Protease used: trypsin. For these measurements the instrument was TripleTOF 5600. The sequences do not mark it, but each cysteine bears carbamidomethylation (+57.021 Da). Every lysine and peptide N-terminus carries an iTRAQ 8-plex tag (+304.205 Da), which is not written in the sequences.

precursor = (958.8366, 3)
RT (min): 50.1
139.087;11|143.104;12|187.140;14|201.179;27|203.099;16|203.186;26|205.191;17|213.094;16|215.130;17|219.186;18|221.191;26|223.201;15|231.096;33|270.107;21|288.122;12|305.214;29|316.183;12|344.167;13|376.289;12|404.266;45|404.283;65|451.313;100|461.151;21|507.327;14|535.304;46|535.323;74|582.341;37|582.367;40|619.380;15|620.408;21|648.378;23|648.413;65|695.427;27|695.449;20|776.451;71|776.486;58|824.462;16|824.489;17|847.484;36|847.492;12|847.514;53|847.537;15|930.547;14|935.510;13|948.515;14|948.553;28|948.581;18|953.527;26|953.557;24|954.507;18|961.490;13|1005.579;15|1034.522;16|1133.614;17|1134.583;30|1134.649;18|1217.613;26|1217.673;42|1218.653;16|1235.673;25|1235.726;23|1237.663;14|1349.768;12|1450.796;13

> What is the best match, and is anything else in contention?
#1 VMLQATGETITEDDIEELMK (very strong, 99%)

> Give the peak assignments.
451.313 [y1] | 582.367 [y2] | 695.449 [y3] | 824.489 [y4] | 953.527 [y5] | 404.283 [b1] | 535.323 [b2] | 648.413 [b3] | 776.451 [b4] | 847.492 [b5] | 948.553 [b6] | 1005.579 [b7] | 1235.673 [b9] | 935.510 [y5-H2O] | 930.547 [b6-H2O] | 1217.673 [b9-H2O] | 1218.653 [b9-NH3] | 376.289 [a1] | 507.327 [a2] | 620.408 [a3] | 231.096 [internal-ET] | 270.107 [internal-TGE-H2O] | 288.122 [internal-TGE] | 461.151 [internal-TEDD] | 305.214 [whole tag]

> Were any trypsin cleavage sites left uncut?
There are none.

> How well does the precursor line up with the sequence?
A theoretical m/z of 958.8361 puts the error at +0.6 ppm.

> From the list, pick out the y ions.
y1, y2, y3, y4 and y5.